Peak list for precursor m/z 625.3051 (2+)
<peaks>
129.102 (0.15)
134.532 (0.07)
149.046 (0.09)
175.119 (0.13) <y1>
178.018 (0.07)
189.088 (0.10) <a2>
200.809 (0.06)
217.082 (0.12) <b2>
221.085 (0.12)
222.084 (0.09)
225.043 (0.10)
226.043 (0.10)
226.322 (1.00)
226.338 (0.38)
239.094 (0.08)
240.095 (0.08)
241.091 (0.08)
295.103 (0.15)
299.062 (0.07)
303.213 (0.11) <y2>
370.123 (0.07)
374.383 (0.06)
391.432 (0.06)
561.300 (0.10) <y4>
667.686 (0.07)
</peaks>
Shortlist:
- SEENTKEEKR (confidence 0.90)
Chemical formula: C49H84N16O22
Calculated mass: 1248.5946 Da
Matched intensity: 16%
Order not fixed by the main ion series: S1-E2, E3-K6

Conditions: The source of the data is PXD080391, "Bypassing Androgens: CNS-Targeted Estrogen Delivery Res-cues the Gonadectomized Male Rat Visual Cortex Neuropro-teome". Organism of origin: Rattus norvegicus. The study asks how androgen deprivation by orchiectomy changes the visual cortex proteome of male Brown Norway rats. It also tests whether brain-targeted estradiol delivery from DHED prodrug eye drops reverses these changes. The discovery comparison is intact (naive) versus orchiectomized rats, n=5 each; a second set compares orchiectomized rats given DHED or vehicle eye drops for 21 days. Experimental condition: strain: Brown Norway; material: visual cortex. Protein cleavage by trypsin. Run on Orbitrap Exploris 480.